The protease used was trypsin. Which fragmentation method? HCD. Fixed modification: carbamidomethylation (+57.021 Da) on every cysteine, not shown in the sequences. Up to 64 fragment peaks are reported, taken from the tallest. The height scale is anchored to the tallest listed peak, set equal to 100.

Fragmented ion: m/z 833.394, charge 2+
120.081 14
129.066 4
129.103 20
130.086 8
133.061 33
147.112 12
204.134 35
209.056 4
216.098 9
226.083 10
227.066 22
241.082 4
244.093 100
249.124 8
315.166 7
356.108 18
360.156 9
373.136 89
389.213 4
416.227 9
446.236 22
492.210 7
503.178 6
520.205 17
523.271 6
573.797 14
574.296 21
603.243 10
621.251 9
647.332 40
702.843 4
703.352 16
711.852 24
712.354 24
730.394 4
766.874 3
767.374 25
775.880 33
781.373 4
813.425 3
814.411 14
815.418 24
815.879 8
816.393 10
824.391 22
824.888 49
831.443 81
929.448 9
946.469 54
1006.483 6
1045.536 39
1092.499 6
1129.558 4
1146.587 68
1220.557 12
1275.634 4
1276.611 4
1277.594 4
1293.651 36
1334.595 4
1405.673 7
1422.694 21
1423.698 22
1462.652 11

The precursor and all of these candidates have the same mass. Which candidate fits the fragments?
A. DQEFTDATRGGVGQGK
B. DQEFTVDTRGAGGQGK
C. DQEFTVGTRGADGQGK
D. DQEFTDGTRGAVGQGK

DQEFTVDTRGAGGQGK, choice B. b and y ion matches: 19 for A, 26 for B, 20 for C and 19 for D.

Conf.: firm, 99%
What each peak is: [(120.08, "F immonium"), (129.07, "int(GA)"), (129.10, "y1-H2O"), (130.09, "y1-NH3"), (147.11, "y1"), (204.13, "y2"), (216.10, "a2"), (226.08, "b2-H2O"), (227.07, "b2-NH3"), (244.09, "b2"), (249.12, "int(FT)"), (315.17, "y3-NH3"), (356.11, "b3-NH3"), (373.14, "b3"), (389.21, "y4"), (416.23, "y9++"), (446.24, "y5"), (492.21, "a4"), (503.18, "b4-NH3"), (520.21, "b4"), (523.27, "y11++"), (573.80, "y12++"), (574.30, "y7"), (603.24, "b5-H2O"), (621.25, "b5"), (647.33, "y13++"), (702.84, "y14-H2O++"), (711.85, "y14++"), (712.35, "y14++ M+1"), (730.39, "y8"), (766.87, "y15-H2O++"), (767.37, "y15-NH3++"), (775.88, "y15++"), (813.43, "y9-H2O"), (814.41, "y9-NH3"), (824.39, "prec-H2O++"), (824.89, "prec-NH3++"), (831.44, "y9"), (929.45, "y10-NH3"), (946.47, "y10"), (1045.54, "y11"), (1092.50, "b9"), (1129.56, "y12-NH3"), (1146.59, "y12"), (1220.56, "b11"), (1275.63, "y13-H2O"), (1293.65, "y13"), (1334.60, "b13"), (1405.67, "y14-NH3"), (1422.69, "y14"), (1423.70, "y14 M+1"), (1462.65, "b14")]